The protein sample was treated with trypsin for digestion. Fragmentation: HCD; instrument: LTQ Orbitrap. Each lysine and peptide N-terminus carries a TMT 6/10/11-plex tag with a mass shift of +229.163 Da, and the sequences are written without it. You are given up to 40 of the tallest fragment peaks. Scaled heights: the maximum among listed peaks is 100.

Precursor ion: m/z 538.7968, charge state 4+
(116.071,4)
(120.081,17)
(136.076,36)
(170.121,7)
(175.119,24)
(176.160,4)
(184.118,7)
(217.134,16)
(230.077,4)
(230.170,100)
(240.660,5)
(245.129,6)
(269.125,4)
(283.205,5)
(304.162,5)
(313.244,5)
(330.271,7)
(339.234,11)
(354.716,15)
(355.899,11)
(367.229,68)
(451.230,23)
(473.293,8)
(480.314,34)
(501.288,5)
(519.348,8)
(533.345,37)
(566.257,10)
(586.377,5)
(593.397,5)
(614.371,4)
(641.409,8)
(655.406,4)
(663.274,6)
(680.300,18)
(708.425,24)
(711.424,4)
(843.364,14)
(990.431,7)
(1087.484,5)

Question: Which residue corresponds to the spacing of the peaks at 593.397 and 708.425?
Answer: The distance between the peaks is 115.028, which fits the residue mass of aspartate (D), 115.027.

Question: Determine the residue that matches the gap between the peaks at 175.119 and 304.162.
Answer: The spacing comes out at 129.043. That corresponds to glutamate (E), residue mass 129.043.

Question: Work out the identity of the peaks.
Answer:
120.081 immonium F
136.076 immonium Y
175.119 y1+
184.118 b1++
217.134 internal-PF-CO
230.077 internal-ND
230.170 cleaved tag
240.660 b2++
245.129 internal-PF
304.162 y2+
339.234 a1+
354.716 b4++
355.899 b5+++
367.229 b1+
451.230 y3+
473.293 internal-DK
480.314 b2+
533.345 b5++
566.257 y4+
586.377 internal-LDK
593.397 b3+
655.406 b7++
663.274 y5-NH3+
680.300 y5+
708.425 b4+
843.364 y6+
990.431 y7+
1087.484 y8+

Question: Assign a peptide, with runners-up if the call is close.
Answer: HLLDKPFYNDFER
Est. probability: 0.99

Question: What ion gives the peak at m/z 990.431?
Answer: The peak at m/z 990.431 comes from y7+, that is, the last 7 residues (FYNDFER), charge 1+.

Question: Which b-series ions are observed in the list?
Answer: b1, b2, b3, b4, b5 and b7.